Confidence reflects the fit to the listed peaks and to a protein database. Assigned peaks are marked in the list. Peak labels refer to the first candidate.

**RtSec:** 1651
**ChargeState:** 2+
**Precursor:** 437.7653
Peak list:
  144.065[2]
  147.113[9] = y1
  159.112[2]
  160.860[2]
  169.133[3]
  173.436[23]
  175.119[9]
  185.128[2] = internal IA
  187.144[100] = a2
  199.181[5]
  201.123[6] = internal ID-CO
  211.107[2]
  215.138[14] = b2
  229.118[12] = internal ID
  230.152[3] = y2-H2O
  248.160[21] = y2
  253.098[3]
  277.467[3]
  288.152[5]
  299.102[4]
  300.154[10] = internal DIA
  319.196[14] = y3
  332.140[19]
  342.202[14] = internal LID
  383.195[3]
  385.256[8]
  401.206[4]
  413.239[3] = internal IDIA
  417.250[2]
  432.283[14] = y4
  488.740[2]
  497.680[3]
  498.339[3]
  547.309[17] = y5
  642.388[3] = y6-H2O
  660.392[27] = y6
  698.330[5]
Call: TLIDIATK - confident
Modified residues: none
Monoisotopic mass: 873.5171 Da
Species: Clostridioides difficile

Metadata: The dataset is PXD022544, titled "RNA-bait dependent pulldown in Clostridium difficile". Sample: Clostridioides difficile 630. Recorded for this sample: strain: 630; material: cell lysate; extract: RNA-bait pull-down eluate (streptavidin beads). Digest: trypsin. The measurements used Orbitrap Fusion as the mass spectrometer and HCD for fragmentation.